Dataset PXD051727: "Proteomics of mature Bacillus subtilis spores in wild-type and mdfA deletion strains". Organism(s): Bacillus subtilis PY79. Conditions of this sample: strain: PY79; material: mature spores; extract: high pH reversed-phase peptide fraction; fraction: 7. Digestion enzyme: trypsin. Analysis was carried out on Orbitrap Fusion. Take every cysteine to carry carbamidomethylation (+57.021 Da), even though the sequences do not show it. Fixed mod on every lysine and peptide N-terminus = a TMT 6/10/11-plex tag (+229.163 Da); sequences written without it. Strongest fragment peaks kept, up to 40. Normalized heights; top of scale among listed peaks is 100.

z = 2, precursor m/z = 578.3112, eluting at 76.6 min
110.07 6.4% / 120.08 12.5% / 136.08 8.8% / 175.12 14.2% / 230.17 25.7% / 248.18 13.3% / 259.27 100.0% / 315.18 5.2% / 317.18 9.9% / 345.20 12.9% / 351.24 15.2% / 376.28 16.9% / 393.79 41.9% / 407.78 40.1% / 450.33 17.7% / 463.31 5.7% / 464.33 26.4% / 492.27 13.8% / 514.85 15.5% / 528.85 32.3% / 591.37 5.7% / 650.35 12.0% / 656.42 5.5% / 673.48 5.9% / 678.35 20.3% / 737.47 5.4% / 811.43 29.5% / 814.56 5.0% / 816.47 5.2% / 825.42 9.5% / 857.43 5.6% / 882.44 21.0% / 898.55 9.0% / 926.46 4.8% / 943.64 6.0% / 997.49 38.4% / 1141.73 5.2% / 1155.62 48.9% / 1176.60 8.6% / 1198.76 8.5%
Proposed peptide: N(deam)FWFGVR
Confidence: very strong
PTMs: deamidation on N1 | Molecular formula: C54[13C]4H79N12[15N]O12 | Precursor mass error: +0.2 ppm | Cleavages seen: 6 of 6 | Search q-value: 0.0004 | Order not shown by the fragments: none
Explained peaks: 120.08 immonium F | 175.12 y1 | 230.17 whole tag | 345.20 b1 | 492.27 b2 | 650.35 a3 | 678.35 b3 | 811.43 y6 | 825.42 b4 | 882.44 b5 | 1155.62 precursor